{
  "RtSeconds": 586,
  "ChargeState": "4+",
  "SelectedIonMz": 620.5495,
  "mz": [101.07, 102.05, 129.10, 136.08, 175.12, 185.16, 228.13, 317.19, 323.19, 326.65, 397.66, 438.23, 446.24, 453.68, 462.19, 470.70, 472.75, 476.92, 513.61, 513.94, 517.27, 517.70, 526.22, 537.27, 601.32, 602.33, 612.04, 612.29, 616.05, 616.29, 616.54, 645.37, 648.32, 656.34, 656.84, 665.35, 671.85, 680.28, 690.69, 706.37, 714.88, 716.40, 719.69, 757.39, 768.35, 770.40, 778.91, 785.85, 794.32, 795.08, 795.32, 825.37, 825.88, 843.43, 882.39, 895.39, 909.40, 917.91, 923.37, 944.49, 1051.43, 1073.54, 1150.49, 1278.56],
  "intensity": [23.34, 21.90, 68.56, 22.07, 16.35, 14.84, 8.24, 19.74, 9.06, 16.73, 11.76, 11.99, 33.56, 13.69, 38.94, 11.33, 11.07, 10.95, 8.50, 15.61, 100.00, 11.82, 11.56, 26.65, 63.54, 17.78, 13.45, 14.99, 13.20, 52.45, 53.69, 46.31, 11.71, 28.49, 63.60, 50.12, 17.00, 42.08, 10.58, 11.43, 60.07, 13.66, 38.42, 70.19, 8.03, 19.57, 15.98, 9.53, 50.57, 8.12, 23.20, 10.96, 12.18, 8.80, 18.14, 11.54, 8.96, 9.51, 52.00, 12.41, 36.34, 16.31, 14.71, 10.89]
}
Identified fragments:
175.12 → y1
317.19 → y3
446.24 → y4
645.37 → y6
323.19 → y6^2
716.40 → y7
944.49 → y9
472.75 → y9^2
1073.54 → y10
537.27 → y10^2
601.32 → y11^2
665.35 → y12^2
714.88 → y13^2
476.92 → y13^3
778.91 → y14^2
843.43 → y15^2
680.28 → b5
794.32 → b6
397.66 → b6^2
923.37 → b7
462.19 → b7^2
1051.43 → b8
526.22 → b8^2
1150.49 → b9
1278.56 → b10
768.35 → b12^2
825.37 → b13^2
882.39 → b14^2
917.91 → b15^2
656.34 → y12-H2O^2
656.84 → y12-NH3^2
706.37 → y13-NH3^2
770.40 → y14-NH3^2
453.68 → b7-NH3^2
517.70 → b8-NH3^2
909.40 → b15-NH3^2
616.05 → precursor-H2O^4
616.29 → precursor-NH3^4
228.13 → int. QV
101.07 → imm. Q
102.05 → imm. E
136.08 → imm. Y
616.54 → precursor-NH3^4 isotope
Candidate: MRNDYNEQVQKENNAKAEAAR (99%)
Monoisotopic mass: 2478.1670 Da; Mass error: +0.8 ppm; Intensity explained: 68%; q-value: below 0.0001; Species: Akkermansia muciniphila; Observed mass: 2478.169 Da; Order taken from the database: M1-Y5, K16-A17

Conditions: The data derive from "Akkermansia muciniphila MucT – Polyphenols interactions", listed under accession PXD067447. Material from Akkermansia muciniphila ATCC BAA-835 was analysed. Sample conditions: strain: MucT (ATCC BAA-835); material: cells; medium: basal medium; treatment: vehicle control; time: 21 h. Enzymatic digestion was performed using trypsin. Setup: Orbitrap Exploris 480, HCD.